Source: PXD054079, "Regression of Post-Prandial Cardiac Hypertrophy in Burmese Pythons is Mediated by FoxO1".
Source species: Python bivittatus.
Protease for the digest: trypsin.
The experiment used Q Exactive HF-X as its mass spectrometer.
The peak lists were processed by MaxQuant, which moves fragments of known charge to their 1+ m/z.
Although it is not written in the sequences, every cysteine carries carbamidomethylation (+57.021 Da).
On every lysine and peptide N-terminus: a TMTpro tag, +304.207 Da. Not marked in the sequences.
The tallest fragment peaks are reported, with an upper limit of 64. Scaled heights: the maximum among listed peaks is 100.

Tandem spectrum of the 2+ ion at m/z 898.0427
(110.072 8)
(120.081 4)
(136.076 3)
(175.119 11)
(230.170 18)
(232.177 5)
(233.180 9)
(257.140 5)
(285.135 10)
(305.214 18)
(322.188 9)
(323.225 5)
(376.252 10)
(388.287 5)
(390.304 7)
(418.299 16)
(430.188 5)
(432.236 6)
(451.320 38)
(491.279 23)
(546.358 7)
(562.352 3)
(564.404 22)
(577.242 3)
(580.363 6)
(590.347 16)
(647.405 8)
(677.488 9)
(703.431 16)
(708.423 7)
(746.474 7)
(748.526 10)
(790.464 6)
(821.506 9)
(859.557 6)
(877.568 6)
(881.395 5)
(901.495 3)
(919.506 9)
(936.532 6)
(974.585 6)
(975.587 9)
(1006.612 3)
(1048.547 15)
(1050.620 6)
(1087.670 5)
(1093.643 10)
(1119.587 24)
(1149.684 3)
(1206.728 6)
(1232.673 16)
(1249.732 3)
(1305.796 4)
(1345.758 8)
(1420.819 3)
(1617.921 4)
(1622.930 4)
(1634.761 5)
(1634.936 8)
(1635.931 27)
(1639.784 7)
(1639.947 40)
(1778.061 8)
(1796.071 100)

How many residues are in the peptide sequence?
10 residues.

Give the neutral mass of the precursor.
The calculation (m/z − 1.00728) × 2 returns 1794.071 Da.

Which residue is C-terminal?
It is lysine (K).

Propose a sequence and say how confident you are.
IQTVLDIQEK - 0.99

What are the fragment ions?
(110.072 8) ?
(120.081 4) ?
(136.076 3) ?
(175.119 11) ?
(230.170 18) ?
(232.177 5) ?
(233.180 9) ?
(257.140 5) ?
(285.135 10) ?
(305.214 18) cleaved tag
(322.188 9) ?
(323.225 5) ?
(376.252 10) ?
(388.287 5) ?
(390.304 7) a1
(418.299 16) b1
(430.188 5) ?
(432.236 6) ?
(451.320 38) y1
(491.279 23) ?
(546.358 7) b2
(562.352 3) y2-H2O
(564.404 22) ?
(577.242 3) ?
(580.363 6) y2
(590.347 16) ?
(647.405 8) b3
(677.488 9) ?
(703.431 16) ?
(708.423 7) y3
(746.474 7) b4
(748.526 10) ?
(790.464 6) ?
(821.506 9) y4
(859.557 6) b5
(877.568 6) ?
(881.395 5) ?
(901.495 3) ?
(919.506 9) y5-NH3
(936.532 6) y5
(974.585 6) b6
(975.587 9) ?
(1006.612 3) ?
(1048.547 15) ?
(1050.620 6) ?
(1087.670 5) b7
(1093.643 10) ?
(1119.587 24) ?
(1149.684 3) ?
(1206.728 6) ?
(1232.673 16) ?
(1249.732 3) y8
(1305.796 4) ?
(1345.758 8) ?
(1420.819 3) ?
(1617.921 4) ?
(1622.930 4) ?
(1634.761 5) ?
(1634.936 8) ?
(1635.931 27) ?
(1639.784 7) ?
(1639.947 40) ?
(1778.061 8) ?
(1796.071 100) ?

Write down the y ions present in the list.
y1, y2, y3, y4, y5 and y8.

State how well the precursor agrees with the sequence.
m/z (calc) = 898.0447; error = -2.2 ppm.

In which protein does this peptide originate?
Ubiquitin carboxyl-terminal hydrolase 7 (USP7, A0A9F3W0C3), residues 986 to 995.

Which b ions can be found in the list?
b1, b2, b3, b4, b5, b6 and b7.